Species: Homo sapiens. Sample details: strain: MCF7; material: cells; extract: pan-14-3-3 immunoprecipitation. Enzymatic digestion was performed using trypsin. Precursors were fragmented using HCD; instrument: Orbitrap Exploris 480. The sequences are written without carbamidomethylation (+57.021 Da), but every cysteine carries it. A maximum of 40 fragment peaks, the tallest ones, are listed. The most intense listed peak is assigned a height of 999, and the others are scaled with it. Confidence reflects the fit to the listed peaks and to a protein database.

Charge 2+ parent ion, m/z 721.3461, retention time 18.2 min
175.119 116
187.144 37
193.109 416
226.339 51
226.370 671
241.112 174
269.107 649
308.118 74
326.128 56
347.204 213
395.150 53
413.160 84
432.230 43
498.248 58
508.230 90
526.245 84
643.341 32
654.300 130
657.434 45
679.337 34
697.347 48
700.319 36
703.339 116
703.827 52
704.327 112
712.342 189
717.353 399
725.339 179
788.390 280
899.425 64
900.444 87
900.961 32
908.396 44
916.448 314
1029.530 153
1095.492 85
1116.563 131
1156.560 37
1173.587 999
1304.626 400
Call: HMGSIQAPTGDTAR
ID confidence: 99%
Elemental formula: C58H96N20O21S
Calculated monoisotopic mass: 1440.6780 Da
Bonds covered: 9 of 13
Protein match: HEAT repeat-containing protein 6 (HEATR6, Q6AI08)
Residues: 1138-1151
Measured neutral mass: 1440.678 Da
Stretches of unproven order: P8-D11, T12-A13
Labelled peaks: 175.119 y1, 241.112 a2, 269.107 b2, 308.118 b3-H2O, 326.128 b3, 347.204 y3, 395.150 b4-H2O, 413.160 b4, 498.248 a5, 508.230 b5-H2O, 526.245 b5, 654.300 b6, 697.347 a7, 700.319 y7-NH3, 712.342 prec-H2O 2+, 717.353 y7, 725.339 b7, 788.390 y8, 899.425 y9-NH3, 916.448 y9, 1029.530 y10, 1095.492 b11, 1116.563 y11, 1156.560 y12-NH3, 1173.587 y12, 1304.626 y13